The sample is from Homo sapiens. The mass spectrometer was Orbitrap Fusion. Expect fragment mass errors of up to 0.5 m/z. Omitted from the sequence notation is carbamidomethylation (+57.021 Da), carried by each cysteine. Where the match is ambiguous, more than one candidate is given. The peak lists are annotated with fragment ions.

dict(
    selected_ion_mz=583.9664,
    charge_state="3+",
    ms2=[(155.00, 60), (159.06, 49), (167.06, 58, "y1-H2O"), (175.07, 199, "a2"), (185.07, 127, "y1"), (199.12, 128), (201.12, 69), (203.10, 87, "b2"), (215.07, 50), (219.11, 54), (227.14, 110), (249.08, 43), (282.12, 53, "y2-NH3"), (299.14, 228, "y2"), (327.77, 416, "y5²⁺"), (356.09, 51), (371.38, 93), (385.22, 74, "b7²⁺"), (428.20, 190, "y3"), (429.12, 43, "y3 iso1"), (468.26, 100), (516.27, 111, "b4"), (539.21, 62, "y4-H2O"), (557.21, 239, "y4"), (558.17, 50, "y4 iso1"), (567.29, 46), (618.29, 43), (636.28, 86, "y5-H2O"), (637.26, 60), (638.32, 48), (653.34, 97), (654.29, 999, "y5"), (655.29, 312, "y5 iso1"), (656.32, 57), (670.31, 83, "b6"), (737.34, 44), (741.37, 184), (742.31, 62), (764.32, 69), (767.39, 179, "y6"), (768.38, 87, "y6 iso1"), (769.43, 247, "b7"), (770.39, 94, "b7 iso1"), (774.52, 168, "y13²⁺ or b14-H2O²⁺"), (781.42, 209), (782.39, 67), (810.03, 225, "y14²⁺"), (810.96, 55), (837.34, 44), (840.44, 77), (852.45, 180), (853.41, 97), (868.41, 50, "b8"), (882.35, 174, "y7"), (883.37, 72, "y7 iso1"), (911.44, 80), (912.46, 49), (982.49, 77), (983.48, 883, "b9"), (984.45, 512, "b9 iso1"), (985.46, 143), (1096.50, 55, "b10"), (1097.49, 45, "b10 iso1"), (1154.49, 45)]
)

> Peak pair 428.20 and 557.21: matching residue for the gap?
Observed difference: 129.01. Matching residue: glutamate (E). Residue mass: 129.04.

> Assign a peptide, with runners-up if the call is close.
MAFR[Label:13C(6)15N(4)]PGVVDLPEENR[Label:13C(6)15N(4)]
Estimated confidence: 99%

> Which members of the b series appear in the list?
b2, b4, b6, b7, b8, b9 and b10.

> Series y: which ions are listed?
y1, y2, y3, y4, y5, y6, y7 and y14.